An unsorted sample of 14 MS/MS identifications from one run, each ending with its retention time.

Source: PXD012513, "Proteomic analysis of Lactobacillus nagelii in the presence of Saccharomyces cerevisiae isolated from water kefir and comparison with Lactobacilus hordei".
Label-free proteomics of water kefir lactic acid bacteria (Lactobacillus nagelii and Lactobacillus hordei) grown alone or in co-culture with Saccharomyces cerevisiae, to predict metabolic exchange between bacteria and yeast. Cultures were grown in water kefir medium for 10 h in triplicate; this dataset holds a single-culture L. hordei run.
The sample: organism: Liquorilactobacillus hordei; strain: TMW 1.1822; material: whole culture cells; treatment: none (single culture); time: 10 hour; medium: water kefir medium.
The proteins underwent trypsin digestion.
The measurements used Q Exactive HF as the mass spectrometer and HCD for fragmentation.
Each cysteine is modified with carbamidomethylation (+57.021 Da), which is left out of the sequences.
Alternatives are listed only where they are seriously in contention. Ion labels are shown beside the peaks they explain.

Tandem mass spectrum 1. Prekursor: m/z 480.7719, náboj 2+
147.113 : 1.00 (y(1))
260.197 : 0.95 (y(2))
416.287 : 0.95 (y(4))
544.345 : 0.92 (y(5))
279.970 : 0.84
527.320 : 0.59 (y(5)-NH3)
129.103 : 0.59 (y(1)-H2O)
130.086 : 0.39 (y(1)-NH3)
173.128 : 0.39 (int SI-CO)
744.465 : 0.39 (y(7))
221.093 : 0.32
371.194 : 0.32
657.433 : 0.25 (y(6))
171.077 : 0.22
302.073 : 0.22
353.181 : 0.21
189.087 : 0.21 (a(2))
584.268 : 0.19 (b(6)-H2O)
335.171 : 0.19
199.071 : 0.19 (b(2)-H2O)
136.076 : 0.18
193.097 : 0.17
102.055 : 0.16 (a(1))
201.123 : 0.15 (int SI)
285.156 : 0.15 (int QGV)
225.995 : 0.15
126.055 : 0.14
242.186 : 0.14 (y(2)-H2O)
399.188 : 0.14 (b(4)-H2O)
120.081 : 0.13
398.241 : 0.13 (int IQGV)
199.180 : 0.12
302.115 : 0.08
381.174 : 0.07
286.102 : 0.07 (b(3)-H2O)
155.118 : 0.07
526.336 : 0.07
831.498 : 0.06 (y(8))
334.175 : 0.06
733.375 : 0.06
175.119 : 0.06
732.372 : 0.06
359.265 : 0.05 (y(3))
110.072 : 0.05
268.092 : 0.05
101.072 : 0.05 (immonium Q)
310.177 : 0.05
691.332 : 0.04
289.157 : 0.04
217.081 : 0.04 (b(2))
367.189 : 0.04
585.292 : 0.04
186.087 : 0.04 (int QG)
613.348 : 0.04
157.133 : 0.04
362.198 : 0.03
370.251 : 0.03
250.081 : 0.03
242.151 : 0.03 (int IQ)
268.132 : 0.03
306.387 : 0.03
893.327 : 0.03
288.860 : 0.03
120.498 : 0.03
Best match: ESSIQGVIK
How sure: almost certain
Also possible: none
tR = 49.8 min

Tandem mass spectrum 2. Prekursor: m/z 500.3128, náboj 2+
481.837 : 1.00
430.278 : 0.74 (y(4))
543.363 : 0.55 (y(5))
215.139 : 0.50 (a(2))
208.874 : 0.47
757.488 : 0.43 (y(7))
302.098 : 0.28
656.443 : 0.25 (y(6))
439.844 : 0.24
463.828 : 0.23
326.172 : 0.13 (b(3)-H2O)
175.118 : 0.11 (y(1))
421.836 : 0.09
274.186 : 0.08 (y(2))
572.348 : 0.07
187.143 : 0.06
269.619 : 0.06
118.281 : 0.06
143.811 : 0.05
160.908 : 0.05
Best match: EITLLGVVR
How sure: almost certain
Also possible: none
tR = 91.0 min

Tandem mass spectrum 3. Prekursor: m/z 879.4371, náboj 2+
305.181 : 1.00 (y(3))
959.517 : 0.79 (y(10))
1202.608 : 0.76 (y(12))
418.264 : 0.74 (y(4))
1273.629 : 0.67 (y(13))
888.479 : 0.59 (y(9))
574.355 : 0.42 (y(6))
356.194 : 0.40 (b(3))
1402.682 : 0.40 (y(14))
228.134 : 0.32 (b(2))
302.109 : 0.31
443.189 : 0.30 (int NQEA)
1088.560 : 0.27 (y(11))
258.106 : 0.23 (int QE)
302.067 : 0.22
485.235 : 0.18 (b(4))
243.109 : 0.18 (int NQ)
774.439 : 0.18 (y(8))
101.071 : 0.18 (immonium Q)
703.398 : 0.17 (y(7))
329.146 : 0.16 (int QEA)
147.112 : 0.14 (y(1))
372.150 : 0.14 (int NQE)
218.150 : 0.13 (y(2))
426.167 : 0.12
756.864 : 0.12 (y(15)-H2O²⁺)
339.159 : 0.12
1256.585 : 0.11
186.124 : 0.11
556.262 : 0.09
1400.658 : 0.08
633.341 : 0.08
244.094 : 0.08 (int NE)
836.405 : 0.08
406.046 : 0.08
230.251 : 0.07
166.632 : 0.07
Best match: INQEANEANAEGVISAK
How sure: almost certain
Also possible: none
tR = 52.2 min

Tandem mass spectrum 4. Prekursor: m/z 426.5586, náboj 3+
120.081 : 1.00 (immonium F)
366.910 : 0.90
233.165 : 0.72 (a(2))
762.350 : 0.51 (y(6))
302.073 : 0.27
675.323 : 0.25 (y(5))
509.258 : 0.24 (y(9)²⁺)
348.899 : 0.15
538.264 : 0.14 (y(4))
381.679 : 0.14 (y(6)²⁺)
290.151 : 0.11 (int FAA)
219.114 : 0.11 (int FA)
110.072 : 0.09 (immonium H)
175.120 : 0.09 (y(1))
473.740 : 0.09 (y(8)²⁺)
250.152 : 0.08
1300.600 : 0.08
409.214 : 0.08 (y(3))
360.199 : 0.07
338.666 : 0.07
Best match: LFAAISHEFSR
How sure: almost certain
Also possible: none
tR = 73.1 min

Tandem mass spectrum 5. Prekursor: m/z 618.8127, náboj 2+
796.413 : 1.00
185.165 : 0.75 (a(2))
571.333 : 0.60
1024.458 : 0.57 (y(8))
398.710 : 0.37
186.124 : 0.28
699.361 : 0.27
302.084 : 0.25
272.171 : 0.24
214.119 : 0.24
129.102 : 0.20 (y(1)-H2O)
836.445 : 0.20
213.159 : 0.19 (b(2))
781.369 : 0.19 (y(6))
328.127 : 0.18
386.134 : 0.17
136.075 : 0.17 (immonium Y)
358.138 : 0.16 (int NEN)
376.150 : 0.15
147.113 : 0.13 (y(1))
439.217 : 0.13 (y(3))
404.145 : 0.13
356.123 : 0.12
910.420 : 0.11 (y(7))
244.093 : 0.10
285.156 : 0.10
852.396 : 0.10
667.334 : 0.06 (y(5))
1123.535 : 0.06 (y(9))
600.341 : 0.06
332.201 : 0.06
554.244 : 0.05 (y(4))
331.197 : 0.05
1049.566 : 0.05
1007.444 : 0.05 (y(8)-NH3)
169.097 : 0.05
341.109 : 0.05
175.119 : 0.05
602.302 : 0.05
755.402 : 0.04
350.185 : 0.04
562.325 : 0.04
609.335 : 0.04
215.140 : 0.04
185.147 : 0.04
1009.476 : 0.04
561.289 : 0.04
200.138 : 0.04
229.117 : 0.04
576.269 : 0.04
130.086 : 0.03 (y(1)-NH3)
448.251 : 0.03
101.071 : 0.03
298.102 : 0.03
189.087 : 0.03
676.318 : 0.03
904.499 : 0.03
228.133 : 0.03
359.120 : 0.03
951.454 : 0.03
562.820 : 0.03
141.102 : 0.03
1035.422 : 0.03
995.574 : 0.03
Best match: LVNENLDYEK
How sure: highly likely
Also possible: none
tR = 49.1 min

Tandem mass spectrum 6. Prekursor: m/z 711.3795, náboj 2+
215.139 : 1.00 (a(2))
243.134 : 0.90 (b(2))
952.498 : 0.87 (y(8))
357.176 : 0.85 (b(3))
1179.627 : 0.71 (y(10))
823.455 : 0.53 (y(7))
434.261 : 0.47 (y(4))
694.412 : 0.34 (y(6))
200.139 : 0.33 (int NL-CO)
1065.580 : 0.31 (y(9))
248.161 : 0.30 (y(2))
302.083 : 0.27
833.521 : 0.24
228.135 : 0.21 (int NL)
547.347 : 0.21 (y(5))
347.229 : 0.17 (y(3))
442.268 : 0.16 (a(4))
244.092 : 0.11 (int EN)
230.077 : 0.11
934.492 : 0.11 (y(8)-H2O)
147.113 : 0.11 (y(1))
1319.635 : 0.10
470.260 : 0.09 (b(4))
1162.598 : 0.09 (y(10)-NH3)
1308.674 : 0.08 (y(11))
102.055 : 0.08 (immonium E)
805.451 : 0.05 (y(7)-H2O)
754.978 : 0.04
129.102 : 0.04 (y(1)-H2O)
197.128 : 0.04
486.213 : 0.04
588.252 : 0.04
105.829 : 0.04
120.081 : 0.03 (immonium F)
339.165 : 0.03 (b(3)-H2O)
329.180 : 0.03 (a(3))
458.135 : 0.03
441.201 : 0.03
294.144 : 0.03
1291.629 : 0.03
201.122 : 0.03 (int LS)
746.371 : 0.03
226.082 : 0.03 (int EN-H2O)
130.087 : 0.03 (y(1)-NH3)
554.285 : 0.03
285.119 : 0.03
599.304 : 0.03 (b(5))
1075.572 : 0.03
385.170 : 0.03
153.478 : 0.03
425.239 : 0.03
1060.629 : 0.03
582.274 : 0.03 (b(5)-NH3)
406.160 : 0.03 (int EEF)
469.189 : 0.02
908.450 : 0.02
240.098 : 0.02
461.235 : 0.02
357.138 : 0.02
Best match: LENLEEFLSVTK
How sure: almost certain
Also possible: none
tR = 103.6 min

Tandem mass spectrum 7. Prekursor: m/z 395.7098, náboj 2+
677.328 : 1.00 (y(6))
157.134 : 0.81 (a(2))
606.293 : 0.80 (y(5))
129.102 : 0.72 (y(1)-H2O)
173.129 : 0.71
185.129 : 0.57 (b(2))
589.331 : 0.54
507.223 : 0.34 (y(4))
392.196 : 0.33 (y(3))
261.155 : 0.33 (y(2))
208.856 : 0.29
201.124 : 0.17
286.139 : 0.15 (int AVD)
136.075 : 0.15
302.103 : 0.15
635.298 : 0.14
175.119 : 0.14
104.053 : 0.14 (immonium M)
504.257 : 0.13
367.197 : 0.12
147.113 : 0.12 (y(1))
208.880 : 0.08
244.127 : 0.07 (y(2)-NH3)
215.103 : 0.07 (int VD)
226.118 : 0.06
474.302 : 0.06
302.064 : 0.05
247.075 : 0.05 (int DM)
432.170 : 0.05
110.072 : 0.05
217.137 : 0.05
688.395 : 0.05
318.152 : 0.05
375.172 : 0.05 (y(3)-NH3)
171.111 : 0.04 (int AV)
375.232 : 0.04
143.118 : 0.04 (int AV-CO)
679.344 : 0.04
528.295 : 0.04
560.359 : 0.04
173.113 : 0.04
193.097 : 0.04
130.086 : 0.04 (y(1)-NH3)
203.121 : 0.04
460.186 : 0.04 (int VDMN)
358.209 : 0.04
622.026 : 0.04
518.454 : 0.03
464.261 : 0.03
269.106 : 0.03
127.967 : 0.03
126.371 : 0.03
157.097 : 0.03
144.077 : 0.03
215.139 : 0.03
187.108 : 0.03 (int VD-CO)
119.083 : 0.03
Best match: IAVDMNK
How sure: almost certain
Also possible: none
tR = 37.6 min

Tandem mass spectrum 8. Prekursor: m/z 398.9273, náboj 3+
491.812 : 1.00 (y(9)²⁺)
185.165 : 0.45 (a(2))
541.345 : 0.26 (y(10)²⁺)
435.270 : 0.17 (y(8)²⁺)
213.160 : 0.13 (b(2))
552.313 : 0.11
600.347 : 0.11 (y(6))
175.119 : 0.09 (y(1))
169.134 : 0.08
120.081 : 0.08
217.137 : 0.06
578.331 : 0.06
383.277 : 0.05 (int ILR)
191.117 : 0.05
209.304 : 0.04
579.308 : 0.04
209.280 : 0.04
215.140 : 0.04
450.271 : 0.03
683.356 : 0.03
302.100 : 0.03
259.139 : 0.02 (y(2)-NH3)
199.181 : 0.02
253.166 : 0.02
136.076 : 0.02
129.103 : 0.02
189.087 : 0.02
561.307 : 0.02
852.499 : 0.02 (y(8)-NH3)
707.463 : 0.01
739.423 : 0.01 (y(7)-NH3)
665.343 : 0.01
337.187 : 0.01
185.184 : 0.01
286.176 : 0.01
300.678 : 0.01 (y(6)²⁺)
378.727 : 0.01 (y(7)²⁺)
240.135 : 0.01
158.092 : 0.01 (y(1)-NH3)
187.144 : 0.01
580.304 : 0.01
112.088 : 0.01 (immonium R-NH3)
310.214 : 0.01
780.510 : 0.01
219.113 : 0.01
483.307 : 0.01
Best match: LVILRPGAVTR
How sure: almost certain
Also possible: none
tR = 59.4 min

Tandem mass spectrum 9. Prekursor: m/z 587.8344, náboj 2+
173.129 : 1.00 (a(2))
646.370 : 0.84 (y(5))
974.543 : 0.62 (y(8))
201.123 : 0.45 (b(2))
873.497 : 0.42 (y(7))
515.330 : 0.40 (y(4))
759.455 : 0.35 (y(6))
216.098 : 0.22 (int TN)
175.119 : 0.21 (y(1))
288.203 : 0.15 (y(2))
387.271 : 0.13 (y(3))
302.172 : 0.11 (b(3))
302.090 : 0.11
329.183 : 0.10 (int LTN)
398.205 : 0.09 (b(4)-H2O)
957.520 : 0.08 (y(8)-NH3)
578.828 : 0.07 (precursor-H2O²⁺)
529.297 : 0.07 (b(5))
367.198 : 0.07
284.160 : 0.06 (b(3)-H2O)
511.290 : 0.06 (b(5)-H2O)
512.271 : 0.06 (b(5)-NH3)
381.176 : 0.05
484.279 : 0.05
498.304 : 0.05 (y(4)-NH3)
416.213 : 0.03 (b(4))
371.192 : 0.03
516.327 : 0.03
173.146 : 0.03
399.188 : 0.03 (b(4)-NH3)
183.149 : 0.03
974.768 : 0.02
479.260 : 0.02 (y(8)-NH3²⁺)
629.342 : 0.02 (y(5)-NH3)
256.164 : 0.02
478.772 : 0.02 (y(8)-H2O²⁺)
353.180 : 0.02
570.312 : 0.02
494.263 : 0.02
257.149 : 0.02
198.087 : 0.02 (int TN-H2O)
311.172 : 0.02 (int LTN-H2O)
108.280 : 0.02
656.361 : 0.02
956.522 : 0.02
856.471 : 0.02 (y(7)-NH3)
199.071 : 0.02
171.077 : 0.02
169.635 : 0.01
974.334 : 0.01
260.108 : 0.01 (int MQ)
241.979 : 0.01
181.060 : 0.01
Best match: SLTNLMQVLR
How sure: almost certain
Also possible: none
tR = 100.5 min

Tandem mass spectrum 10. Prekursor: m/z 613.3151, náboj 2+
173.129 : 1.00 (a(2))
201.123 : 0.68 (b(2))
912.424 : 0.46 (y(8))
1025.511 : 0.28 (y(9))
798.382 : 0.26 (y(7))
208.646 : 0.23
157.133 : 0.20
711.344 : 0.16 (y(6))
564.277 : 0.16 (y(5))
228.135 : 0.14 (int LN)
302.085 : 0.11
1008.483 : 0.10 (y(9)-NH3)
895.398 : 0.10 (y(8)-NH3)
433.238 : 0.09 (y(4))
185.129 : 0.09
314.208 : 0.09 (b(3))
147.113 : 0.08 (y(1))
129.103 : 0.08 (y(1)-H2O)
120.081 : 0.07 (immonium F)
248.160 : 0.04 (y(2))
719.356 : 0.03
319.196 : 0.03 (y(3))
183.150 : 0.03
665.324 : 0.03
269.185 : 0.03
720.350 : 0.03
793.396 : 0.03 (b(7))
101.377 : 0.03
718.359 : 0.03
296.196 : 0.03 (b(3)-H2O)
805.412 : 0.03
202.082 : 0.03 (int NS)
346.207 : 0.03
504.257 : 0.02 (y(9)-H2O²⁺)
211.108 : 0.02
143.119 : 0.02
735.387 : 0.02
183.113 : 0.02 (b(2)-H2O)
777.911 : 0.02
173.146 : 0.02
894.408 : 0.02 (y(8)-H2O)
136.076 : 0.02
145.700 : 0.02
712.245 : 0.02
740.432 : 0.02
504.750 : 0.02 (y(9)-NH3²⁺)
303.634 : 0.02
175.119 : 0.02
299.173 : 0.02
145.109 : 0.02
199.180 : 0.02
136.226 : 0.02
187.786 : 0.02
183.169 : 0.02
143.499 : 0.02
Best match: SLLNSFMNATK
How sure: almost certain
Also possible: none
tR = 93.8 min

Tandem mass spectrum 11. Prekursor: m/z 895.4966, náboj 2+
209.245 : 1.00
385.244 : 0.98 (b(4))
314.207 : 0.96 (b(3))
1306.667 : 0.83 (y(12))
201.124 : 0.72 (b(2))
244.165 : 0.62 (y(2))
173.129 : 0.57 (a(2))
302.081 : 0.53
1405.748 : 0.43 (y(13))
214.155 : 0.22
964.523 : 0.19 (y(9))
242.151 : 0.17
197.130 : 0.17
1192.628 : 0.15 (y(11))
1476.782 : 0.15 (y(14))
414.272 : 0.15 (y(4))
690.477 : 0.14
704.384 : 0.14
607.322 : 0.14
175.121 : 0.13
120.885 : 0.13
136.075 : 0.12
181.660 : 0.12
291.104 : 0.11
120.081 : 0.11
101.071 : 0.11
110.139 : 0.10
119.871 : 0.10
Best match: TVLAVNDLNVEAHGLPK
How sure: almost certain
Also possible: none
tR = 78.8 min

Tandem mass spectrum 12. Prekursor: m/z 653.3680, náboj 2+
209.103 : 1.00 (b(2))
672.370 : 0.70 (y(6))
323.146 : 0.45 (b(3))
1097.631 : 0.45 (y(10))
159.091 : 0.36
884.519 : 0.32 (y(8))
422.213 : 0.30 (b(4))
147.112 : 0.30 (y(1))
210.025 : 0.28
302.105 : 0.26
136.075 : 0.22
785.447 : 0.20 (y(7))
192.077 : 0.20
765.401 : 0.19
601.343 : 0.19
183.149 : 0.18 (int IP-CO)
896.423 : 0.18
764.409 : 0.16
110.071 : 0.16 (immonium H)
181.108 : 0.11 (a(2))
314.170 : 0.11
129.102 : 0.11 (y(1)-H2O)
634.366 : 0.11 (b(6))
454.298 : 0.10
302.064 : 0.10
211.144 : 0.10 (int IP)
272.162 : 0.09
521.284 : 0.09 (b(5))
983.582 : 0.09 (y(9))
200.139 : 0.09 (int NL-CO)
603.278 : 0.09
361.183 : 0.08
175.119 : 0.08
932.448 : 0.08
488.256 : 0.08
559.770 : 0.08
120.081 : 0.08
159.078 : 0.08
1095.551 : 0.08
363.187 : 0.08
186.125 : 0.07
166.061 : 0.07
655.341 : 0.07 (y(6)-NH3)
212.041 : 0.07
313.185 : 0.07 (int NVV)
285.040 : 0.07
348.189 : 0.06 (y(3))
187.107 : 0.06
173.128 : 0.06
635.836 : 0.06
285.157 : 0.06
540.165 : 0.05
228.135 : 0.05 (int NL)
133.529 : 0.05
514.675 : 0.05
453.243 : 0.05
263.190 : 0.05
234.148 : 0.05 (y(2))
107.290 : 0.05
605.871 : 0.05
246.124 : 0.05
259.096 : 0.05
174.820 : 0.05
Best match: AHNVVIPNLNSK
How sure: almost certain
Also possible: none
tR = 54.9 min

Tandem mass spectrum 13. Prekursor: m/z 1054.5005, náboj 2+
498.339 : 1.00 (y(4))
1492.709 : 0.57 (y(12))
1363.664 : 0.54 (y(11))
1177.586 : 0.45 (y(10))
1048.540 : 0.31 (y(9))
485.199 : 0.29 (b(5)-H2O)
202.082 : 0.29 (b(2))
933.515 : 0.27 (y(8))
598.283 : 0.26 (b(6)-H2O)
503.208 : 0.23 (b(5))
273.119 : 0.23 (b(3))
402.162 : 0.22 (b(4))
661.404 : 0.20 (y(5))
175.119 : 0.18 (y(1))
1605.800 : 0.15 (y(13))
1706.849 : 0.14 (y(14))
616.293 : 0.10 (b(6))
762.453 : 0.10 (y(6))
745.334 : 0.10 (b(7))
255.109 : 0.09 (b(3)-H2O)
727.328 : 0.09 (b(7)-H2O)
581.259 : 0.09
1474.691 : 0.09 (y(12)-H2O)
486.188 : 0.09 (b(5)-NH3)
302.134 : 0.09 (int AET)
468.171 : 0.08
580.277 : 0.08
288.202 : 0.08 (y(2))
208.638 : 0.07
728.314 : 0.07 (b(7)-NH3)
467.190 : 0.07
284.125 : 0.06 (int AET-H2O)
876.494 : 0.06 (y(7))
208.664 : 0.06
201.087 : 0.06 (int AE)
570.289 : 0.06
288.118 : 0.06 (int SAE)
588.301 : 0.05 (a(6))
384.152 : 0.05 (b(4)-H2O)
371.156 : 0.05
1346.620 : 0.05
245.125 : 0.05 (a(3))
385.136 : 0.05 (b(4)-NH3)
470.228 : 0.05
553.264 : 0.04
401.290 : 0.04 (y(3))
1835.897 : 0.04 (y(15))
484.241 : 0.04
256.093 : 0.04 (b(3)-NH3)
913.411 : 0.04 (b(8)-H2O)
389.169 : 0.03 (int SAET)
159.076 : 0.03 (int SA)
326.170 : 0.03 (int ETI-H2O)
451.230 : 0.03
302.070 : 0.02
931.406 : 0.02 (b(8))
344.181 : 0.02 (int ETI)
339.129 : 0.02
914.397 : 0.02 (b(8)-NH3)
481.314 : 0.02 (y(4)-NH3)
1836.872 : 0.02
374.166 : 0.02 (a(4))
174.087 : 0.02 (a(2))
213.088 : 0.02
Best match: NSAETIEWEDGNTYPLIR
How sure: almost certain
Also possible: none
tR = 89.9 min

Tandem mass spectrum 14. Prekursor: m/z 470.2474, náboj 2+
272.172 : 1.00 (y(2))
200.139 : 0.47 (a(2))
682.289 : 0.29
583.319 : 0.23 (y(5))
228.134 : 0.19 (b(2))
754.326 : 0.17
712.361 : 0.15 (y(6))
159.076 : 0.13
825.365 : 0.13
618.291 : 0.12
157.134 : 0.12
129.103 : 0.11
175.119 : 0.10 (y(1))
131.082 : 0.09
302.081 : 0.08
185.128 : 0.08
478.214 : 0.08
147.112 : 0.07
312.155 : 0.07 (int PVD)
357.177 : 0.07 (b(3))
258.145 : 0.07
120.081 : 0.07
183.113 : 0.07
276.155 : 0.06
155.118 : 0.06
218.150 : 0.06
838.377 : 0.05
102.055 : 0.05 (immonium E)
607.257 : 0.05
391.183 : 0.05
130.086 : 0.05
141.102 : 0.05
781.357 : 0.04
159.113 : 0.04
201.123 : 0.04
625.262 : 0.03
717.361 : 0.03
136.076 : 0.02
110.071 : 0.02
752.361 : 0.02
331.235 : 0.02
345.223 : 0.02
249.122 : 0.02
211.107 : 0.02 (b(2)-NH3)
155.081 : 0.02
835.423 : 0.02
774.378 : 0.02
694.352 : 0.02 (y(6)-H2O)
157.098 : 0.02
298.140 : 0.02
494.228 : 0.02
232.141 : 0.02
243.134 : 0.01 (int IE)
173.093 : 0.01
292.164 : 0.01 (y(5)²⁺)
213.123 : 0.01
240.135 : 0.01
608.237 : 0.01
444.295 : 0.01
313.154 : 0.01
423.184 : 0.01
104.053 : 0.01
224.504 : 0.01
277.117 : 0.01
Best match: NIEPVDPR
How sure: highly likely
Also possible: none
Probably co-isolated: IAFESDEK [z=2] - 147.112 (y(1)); 185.128 (b(2)); 276.155 (y(2)); 391.183 (y(3)); 478.214 (y(4)); 607.257 (y(5)); 754.326 (y(6)); 825.365 (y(7))
tR = 40.7 min